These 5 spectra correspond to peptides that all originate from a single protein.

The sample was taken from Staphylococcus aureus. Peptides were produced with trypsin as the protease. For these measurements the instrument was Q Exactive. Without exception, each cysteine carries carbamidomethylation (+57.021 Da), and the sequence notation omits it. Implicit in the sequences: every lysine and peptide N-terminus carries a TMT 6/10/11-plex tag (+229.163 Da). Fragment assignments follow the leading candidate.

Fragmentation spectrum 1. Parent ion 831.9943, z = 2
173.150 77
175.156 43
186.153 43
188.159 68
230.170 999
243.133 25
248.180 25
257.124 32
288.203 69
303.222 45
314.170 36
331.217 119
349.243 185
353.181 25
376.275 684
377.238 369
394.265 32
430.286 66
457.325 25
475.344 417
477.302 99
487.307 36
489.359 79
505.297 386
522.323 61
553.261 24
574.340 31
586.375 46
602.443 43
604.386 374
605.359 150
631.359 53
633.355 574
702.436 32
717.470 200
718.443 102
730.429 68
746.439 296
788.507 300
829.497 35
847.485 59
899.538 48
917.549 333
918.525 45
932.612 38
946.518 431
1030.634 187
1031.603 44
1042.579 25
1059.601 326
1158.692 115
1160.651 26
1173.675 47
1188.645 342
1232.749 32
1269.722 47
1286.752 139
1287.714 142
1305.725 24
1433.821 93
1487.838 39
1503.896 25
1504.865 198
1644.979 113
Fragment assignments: {"y1": 376.275, "y2": 475.344, "y3": 604.386, "y4": 717.470, "y5": 788.507, "y6": 917.549, "y7": 1030.634, "y8": 1158.692, "y9": 1286.752, "b1": 377.238, "b2": 505.297, "b3": 633.355, "b4": 746.439, "b6": 946.518, "b7": 1059.601, "b8": 1188.645, "b9": 1287.714, "y3-H2O": 586.375, "y6-H2O": 899.538, "b7-NH3": 1042.579, "a1": 349.243, "a2": 477.302, "a3": 605.359, "a4": 718.443, "a6": 918.525, "a7": 1031.603, "a8": 1160.651, "IE internal": 243.133, "QQ internal": 257.124, "IEA internal": 314.170, "intact tag": 230.170}
Proposed sequence: FQQIEAIEVK (prob. 99%)

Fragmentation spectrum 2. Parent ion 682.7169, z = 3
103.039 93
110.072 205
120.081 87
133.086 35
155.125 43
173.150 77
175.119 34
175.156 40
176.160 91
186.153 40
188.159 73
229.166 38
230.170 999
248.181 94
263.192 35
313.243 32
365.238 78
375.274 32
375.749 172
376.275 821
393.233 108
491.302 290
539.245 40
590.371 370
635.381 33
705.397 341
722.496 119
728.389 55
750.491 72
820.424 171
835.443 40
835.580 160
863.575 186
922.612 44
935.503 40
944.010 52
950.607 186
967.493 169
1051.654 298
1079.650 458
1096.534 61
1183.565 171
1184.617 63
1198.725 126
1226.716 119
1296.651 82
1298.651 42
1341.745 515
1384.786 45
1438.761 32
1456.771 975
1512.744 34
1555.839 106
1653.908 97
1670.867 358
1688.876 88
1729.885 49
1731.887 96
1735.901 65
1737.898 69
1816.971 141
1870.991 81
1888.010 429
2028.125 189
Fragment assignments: {"y1": 376.275, "y2": 491.302, "y3": 590.371, "y4": 705.397, "y5": 820.424, "y6": 967.493, "y7": 1096.534, "y8": 1183.565, "y9": 1296.651, "y10": 1653.908, "b1": 393.233, "b2": 750.491, "b2^2": 375.749, "b3": 863.575, "b4": 950.607, "b5": 1079.650, "b6": 1226.716, "b7": 1341.745, "b8": 1456.771, "b9": 1555.839, "b10": 1670.867, "b8-H2O": 1438.761, "a1": 365.238, "a2": 722.496, "a3": 835.580, "a4": 922.612, "a5": 1051.654, "a6": 1198.725, "Imm-F": 120.081, "intact tag": 230.170}
Proposed sequence: YKISEFDDVDK (prob. 99%)

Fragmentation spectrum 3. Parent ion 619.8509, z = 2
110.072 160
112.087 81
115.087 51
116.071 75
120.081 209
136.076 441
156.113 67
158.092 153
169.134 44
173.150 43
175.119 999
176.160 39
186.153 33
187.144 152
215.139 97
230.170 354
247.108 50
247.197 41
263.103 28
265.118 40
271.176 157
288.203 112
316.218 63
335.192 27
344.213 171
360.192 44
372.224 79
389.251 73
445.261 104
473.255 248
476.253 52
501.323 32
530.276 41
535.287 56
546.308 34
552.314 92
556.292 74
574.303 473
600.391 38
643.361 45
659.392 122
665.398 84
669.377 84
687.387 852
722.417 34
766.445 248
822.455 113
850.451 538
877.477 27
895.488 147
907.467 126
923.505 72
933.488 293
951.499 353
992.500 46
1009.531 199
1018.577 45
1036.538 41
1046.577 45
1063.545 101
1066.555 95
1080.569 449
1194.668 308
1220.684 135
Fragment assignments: {"y1": 175.119, "y2": 288.203, "y3": 389.251, "y4": 552.314, "y5": 665.398, "y6": 766.445, "y7": 895.488, "b1": 344.213, "b2": 473.255, "b3": 574.303, "b4": 687.387, "b5": 850.451, "b6": 951.499, "y1-NH3": 158.092, "y2-NH3": 271.176, "y3-NH3": 372.224, "y4-NH3": 535.287, "y7-H2O": 877.477, "b3-H2O": 556.292, "b4-H2O": 669.377, "b6-H2O": 933.488, "b7-H2O": 1046.577, "a1": 316.218, "a2": 445.261, "a3": 546.308, "a4": 659.392, "a5": 822.455, "a6": 923.505, "TL-CO internal": 187.144, "TL internal": 215.139, "YT-H2O internal": 247.108, "YT internal": 265.118, "Imm-R-NH3": 112.087, "Imm-Y": 136.076, "intact tag": 230.170}
Proposed sequence: NETLYTIR (prob. 99%)

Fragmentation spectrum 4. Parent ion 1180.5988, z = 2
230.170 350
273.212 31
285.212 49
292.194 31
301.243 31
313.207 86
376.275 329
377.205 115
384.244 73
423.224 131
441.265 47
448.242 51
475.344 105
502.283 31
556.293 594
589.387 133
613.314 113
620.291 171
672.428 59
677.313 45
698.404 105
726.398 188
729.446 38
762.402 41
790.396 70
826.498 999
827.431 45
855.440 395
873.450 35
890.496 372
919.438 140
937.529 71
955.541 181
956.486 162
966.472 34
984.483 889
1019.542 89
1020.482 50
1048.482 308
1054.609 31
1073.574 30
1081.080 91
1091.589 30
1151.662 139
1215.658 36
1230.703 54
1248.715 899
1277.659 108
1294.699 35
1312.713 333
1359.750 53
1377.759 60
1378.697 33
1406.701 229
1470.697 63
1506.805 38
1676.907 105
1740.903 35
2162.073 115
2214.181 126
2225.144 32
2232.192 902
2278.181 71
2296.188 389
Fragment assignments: {"y1": 376.275, "y2": 475.344, "y3": 589.387, "y6": 890.496, "y7": 1019.542, "y9": 1215.658, "y10": 1312.713, "y14": 1740.903, "b1": 377.205, "b2": 448.242, "b4": 620.291, "b5": 677.313, "b6": 790.396, "b7": 919.438, "b8": 1048.482, "b12": 1470.697, "y4-CH4SO": 672.428, "y5-CH4SO": 729.446, "y6-CH4SO": 826.498, "y7-CH4SO": 955.541, "y8-CH4SO": 1054.609, "y9-CH4SO": 1151.662, "y10-CH4SO": 1248.715, "y10-H2O": 1294.699, "y11-CH4SO": 1377.759, "y12-CH4SO": 1506.805, "y14-CH4SO": 1676.907, "b2-CH4SO": 384.244, "b3-CH4SO": 441.265, "b4-CH4SO": 556.293, "b5-CH4SO": 613.314, "b6-CH4SO": 726.398, "b7-CH4SO": 855.440, "b8-CH4SO": 984.483, "b11-CH4SO": 1277.659, "b12-CH4SO": 1406.701, "a6": 762.402, "a8": 1020.482, "EPPV internal": 423.224, "intact tag": 230.170}
Proposed sequence: M[+15.9949]AGDGLEEPPVEPGM[+15.9949]NVK (prob. 98%)

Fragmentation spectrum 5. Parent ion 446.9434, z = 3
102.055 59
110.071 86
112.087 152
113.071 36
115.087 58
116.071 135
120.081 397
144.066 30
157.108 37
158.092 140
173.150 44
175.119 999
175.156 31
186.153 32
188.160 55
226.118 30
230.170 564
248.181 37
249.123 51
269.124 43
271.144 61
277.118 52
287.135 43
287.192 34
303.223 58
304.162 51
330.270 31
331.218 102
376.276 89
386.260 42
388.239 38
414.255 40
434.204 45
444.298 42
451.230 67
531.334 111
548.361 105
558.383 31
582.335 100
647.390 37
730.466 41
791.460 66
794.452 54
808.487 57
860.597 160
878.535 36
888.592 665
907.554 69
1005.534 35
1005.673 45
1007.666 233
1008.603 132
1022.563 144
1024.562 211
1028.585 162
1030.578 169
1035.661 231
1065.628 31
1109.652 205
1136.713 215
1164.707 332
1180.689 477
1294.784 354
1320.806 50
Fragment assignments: {"y1": 175.119, "y2": 304.162, "y3": 451.230, "y3^2": 226.118, "y4": 808.487, "y5": 907.554, "y6": 1008.603, "b1": 331.218, "b3": 531.334, "b4": 888.592, "b5": 1035.661, "b6": 1164.707, "y1-H2O": 157.108, "y1-NH3": 158.092, "y2-NH3": 287.135, "y3-NH3": 434.204, "y4-NH3": 791.460, "b2-H2O": 414.255, "a1": 303.223, "a4": 860.597, "a5": 1007.666, "a6": 1136.713, "FE-CO internal": 249.123, "FE internal": 277.118, "TVK internal": 558.383, "Imm-E": 102.055, "Imm-R-NH3": 112.087, "Imm-F": 120.081, "intact tag": 230.170}
Proposed sequence: TTVKFER (prob. 99%)

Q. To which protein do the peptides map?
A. Putative zinc metalloprotease SAV1262 (SAV1262, P63332).

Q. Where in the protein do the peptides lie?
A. NETLYTIR (53-60), MAGDGLEEPPVEPGMNVK (70-87), FQQIEAIEVK (107-116), YKISEFDDVDK (230-240), TTVKFER (250-256).

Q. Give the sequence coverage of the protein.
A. The peptides include 54 of the 428 residues of the protein (13%).